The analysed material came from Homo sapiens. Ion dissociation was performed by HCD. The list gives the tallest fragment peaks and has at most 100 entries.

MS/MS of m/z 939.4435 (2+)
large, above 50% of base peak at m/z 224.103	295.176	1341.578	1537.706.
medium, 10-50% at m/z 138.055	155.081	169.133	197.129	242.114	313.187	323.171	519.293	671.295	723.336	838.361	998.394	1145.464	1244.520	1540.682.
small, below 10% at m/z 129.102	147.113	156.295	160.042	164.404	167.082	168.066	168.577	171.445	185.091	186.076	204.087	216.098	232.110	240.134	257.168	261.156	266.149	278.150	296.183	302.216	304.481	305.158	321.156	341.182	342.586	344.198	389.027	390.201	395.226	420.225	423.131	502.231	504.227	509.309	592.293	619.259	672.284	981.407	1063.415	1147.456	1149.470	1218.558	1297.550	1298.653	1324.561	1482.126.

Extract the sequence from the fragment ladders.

Converting the precursor at m/z 939.4435 (2+) to neutral mass gives 1876.872 Da.

y series from the C-terminal end, starting value H2O + H+ (19.018):
y1 147.113: +128.095 = K
y(n) 261.156: +114.043 = maybe N, or G + G
y(n) 390.201: +129.045 = E
y(n) 592.293: +202.092 = tentatively A + M, or T + T, order unknown
y(n) 723.336: +131.043 = M
y(n) 838.361: +115.025 = D
y(n) 998.394: +160.033 = C(+57.02)
y(n) 1145.464: +147.070 = F
y(n) 1244.520: +99.056 = V
y(n) 1341.578: +97.058 = P
y(n) 1537.706: +196.128 = tentatively P + V, order unknown
Step from the final y ion to the whole peptide (MH+): 340.17 = a stretch of undetermined residues

b ions: N-terminus first, starting mass one proton (1.007):
b2 155.081: +154.074 = tentatively G + P, order unknown
b3 242.114: +87.033 = S
b4 341.182: +99.068 = V

Together the steps give <154.074>SV<196.128>PVFC[+57.0215]DM<202.092>E<114.043>K, with each open stretch written as its mass.

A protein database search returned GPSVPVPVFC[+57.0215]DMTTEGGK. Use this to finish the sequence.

The gap of 154.074 is GP, calculated 154.074.
The gap of 196.128 is PV, calculated 196.121.
The gap of 202.092 is TT, calculated 202.095.
The gap of 114.043 is GG, calculated 114.043.
Calculated mass 1876.870 Da; observed 1876.872 Da.

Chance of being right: 99%
What each peak is: y1-18 129.102; y1 147.113; b2 155.081; internal-PS-18 167.082; internal-VP-28 169.133; internal-PS 185.091; internal-VP 197.129; b3-18 224.103; b3 242.114; y3 261.156; a4 313.187; b4-18 323.171; b4 341.182; internal-PVF 344.198; y4 390.201; b5-18 420.225; internal-FC[+57.0215]D 423.131; internal-PVFC[+57.0215] 504.227; b6-18 519.293; y6 592.293; internal-PVFC[+57.0215]D 619.259; y12^2+ 671.295; y7 723.336; y8 838.361; y9 998.394; y10 1145.464; y11 1244.520; y12-17 1324.561; y12 1341.578; y14 1537.706